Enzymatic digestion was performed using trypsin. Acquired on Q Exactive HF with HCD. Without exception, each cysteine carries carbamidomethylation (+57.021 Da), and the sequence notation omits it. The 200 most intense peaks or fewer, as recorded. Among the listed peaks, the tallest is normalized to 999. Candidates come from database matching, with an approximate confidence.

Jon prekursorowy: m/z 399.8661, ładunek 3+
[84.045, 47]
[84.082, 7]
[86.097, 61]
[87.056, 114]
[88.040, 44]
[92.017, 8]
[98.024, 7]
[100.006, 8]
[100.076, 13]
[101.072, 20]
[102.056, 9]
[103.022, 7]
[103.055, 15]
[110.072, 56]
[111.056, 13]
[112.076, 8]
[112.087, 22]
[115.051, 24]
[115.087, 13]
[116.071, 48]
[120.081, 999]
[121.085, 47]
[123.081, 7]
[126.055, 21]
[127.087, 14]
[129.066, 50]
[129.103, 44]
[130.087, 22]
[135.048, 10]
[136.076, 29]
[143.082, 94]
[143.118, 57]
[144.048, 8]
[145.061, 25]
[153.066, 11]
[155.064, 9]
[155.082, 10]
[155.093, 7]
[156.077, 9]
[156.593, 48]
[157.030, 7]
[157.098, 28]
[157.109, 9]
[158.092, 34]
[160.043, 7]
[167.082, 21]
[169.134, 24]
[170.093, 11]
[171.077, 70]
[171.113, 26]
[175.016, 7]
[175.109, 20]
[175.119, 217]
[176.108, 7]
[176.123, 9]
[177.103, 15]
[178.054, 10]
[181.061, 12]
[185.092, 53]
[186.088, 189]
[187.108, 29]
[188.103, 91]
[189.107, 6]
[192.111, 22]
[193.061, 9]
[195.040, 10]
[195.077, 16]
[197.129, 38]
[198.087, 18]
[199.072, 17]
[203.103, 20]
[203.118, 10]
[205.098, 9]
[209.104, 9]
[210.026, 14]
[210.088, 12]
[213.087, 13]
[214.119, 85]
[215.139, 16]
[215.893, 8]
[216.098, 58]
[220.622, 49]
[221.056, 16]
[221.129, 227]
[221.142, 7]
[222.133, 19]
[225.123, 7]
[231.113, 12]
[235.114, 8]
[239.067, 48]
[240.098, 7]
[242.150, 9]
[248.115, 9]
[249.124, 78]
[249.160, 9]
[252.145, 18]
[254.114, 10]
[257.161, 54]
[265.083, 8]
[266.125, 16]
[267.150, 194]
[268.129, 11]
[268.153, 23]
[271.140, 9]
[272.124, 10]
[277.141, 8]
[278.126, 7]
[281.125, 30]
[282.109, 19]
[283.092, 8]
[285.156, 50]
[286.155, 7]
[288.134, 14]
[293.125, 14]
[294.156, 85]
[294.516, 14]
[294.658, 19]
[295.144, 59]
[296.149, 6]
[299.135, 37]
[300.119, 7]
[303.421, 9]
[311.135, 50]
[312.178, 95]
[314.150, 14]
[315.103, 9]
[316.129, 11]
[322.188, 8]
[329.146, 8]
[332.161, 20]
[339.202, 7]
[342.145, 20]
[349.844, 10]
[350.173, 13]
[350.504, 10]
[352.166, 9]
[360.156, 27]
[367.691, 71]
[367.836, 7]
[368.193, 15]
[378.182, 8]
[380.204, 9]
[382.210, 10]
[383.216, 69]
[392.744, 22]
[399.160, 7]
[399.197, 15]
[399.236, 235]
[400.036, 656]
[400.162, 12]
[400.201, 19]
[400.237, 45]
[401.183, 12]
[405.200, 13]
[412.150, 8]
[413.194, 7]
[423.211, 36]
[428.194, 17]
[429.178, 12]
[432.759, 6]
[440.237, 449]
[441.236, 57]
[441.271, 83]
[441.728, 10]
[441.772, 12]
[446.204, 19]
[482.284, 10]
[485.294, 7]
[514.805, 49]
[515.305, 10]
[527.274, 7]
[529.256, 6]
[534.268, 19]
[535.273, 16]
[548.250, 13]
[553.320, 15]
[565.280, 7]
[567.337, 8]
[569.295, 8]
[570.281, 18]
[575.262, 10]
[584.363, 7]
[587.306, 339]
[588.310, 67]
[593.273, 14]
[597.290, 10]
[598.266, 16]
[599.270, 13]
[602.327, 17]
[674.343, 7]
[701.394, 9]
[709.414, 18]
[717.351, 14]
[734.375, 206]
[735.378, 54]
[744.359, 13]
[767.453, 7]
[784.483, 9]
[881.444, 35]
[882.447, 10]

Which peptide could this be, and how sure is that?
1. NTTFFFGAHR	0.99

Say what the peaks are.
120.081 [Imm-F]; 440.237 [y4+]; 587.306 [y5+]; 221.129 [internal-TF-CO]; 175.119 [y1+]; 734.375 [y6+]; 267.150 [internal-FF-CO]; 87.056 [a1+]; 312.178 [y2+]; 188.103 [a2+]; 294.156 [y5++]; 249.124 [internal-TF]; 367.691 [y6++]; 383.216 [y3+]; 588.310 [y5+ 13C]; 295.144 [internal-FF]; 216.098 [b2+]; 441.236 [y4+ 13C]; 110.072 [Imm-H]; 735.378 [y6+ 13C]; 185.092 [internal-TT-H2O]; 129.066 [internal-GA]; 220.622 [y4++]; 156.593 [y2++]; 121.085 [Imm-F 13C]; 299.135 [b3-H2O+]; 423.211 [y4-NH3+]; 881.444 [y7+]; 158.092 [y1-NH3+]; 268.153 [internal-FF-CO 13C]; 192.111 [y3++]; 112.087 [Imm-R-NH3]; 175.109 [internal-TT-CO]; 101.072 [internal-GA-CO]; 332.161 [internal-TTF-H2O]; 203.103 [internal-TT]; 222.133 [internal-TF-CO 13C]; 294.658 [y5++ 13C]; 446.204 [b4-H2O+]; 198.087 [b2-H2O+]; 570.281 [y5-NH3+]; 199.072 [b2-NH3+]; 266.125 [internal-GAH]; 368.193 [y6++ 13C]; 177.103 [internal-FG-CO]; 717.351 [y6-NH3+]; 593.273 [b5-H2O+]; 350.173 [internal-TTF]; 231.113 [internal-TF-H2O]; 882.447 [y7+ 13C]; 209.104 [internal-AH]; 157.109 [y1-H2O+]; 176.123 [y1+ 13C]; 205.098 [internal-FG]; 352.166 [internal-FFG]; 300.119 [b3-NH3+]; 413.194 [internal-FGAH]; 296.149 [internal-FF 13C]; 189.107 [a2+ 13C]

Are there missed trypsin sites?
It has none.